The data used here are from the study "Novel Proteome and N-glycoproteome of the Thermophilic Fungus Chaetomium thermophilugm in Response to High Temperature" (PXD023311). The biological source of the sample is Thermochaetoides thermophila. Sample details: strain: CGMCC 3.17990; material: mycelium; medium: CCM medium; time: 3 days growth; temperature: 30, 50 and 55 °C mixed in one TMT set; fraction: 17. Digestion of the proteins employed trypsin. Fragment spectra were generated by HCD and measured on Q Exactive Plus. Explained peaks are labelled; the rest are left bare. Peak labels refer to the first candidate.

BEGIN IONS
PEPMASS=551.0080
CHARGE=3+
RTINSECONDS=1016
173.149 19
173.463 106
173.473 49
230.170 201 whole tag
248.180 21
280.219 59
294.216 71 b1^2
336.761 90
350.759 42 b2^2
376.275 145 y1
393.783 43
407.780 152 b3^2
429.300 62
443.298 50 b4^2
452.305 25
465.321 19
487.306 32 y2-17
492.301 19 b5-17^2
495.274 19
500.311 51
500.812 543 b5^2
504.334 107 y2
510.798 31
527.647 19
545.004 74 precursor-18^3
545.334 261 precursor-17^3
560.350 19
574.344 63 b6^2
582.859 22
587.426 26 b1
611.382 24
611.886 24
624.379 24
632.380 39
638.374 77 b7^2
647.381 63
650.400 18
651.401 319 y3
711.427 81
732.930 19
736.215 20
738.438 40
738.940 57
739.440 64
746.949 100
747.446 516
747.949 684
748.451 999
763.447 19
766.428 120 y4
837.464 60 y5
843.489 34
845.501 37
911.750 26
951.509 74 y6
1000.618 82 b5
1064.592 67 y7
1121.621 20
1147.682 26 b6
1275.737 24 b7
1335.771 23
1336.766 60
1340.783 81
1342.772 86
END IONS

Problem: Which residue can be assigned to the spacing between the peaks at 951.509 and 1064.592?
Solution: The interval measures 113.083 and matches leucine or isoleucine (L/I), residue mass 113.084.

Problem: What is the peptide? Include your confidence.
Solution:
1) [+229.1629]-K[+229.1629]LNADFQK[+229.1629]: 99%